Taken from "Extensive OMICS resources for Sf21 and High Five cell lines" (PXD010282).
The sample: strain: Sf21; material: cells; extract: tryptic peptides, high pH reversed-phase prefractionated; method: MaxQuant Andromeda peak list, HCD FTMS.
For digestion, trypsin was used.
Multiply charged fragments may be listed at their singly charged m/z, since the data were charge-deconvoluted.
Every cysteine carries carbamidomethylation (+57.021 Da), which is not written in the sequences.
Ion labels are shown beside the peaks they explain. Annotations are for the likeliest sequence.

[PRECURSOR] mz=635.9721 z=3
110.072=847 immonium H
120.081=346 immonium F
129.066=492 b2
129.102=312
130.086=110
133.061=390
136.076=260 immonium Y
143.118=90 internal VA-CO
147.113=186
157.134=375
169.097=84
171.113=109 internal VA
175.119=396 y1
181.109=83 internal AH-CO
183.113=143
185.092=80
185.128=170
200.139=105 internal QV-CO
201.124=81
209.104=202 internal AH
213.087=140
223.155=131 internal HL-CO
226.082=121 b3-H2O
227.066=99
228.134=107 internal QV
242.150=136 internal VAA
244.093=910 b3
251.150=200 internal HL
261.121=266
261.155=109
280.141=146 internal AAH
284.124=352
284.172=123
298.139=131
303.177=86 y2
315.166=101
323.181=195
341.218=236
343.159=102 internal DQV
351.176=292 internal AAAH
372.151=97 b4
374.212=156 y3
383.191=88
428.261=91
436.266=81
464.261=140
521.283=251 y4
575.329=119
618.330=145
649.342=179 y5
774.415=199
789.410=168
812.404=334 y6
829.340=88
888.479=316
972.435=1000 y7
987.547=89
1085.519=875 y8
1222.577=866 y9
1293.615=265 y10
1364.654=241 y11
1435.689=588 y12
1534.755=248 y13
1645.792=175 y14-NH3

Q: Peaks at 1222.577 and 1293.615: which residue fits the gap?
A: The two peaks differ by 71.038; this matches alanine (A), residue mass 71.037.

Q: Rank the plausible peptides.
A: GADQVAAAHLCYQFAQR
Match confidence: very strong
Alternative assignments: none found

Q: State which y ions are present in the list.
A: y1, y2, y3, y4, y5, y6, y7, y8, y9, y10, y11, y12 and y13.

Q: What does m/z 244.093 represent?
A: m/z 244.093: b3, the first 3 residues (GAD), charge 1+.

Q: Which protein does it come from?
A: Uncharacterized protein LOC118273926 (LOC118273926, A0A9R0ENP6, Spodoptera frugiperda), residues 1418 to 1434 (not unique: other genes encoding it, 2).

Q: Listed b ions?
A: b2, b3 and b4.